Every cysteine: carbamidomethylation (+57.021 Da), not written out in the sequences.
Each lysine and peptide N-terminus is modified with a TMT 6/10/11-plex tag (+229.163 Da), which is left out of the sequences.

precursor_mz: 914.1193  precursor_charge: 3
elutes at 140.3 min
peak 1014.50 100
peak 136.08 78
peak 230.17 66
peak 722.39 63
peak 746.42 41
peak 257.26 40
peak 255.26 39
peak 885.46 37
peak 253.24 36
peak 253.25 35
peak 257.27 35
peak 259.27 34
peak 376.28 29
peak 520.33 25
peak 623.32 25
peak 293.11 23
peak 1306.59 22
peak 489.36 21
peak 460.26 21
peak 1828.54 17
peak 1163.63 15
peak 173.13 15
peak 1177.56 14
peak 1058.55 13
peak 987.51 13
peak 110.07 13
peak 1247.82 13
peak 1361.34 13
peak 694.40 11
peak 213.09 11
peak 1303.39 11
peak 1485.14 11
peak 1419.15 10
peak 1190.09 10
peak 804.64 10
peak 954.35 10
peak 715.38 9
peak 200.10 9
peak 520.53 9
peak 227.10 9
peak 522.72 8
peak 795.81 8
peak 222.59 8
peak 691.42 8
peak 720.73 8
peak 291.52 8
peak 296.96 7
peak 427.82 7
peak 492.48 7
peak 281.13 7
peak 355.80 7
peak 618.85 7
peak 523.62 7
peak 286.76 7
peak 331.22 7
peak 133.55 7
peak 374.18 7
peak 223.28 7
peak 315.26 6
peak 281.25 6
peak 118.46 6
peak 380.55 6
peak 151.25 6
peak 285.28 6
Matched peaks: y1 +K 376.28, y3 +GS 520.33, y5 +PE 746.42, b1 +T 331.22, b2 +E 460.26, b3 +Y 623.32, b4 +V 722.39, b5 +Y 885.46, b6 +E 1014.50, b7 +Y 1177.56, b8 +E 1306.59, a4 694.40, imm(Y) 136.08, intact tag 230.17
Proposed sequence: TEYVYEYEAQLATGM(+15.99)PEGSK, 99%
Mods: oxidation on M15 | Elemental formula: C116[13C]8H188N24[15N]2O41S | Monoisotopic mass: 2739.3355 Da | Mass error: +0.2 ppm | Share of listed intensity explained: 45% | Bond coverage: 11 of 19 | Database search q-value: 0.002 | Observed mass: 2739.336 Da | Peptide ends: one end was not made by the enzyme | Order not shown by the fragments: A9-M15, P16-E17, G18-S19

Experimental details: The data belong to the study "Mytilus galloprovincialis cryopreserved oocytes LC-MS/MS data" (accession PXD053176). Derived from Mytilus galloprovincialis. Recorded for this sample: material: oocytes; multiplexed conditions: seawater control, DMSO 1.5 M, ethylene glycol 1.5 M, each cryoprotectant with flash freezing or monitored slow freezing; fraction: 3. The digest was prepared with trypsin. What were the spectra measured on? LTQ Orbitrap Elite.